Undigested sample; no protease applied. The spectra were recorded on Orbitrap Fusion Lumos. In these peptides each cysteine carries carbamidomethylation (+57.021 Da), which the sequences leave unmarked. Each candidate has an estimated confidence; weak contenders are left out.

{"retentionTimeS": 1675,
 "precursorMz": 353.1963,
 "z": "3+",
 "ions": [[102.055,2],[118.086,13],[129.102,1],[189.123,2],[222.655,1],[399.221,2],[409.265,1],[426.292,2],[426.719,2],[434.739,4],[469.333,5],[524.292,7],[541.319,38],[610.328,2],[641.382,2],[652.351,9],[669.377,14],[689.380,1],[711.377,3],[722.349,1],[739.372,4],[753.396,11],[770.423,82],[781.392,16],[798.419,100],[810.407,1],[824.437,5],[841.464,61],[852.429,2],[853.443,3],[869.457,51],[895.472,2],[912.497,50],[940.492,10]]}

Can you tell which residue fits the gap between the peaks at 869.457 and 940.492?
Observed difference: 71.035. Matching residue: alanine (A). Residue mass: 71.037.

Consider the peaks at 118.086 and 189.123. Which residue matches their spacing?
The gap is 71.037, which matches alanine (A), residue mass 71.037.

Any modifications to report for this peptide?
No reportable modification.

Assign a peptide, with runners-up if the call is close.
RLRDQEAAV
Probability: 99%

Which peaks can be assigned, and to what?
{"102.055": "E immonium", "118.086": "y1", "189.123": "y2", "409.265": "b3-NH3", "426.292": "b3", "426.719": "b7-NH3++", "524.292": "b4-NH3", "541.319": "b4", "641.382": "a5", "652.351": "b5-NH3", "669.377": "b5", "770.423": "a6", "781.392": "b6-NH3", "798.419": "b6", "841.464": "a7", "852.429": "b7-NH3", "869.457": "b7", "912.497": "a8", "940.492": "b8"}

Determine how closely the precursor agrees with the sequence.
With a calculated m/z of 353.1965, the error comes to -0.5 ppm.

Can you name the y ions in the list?
y1 and y2.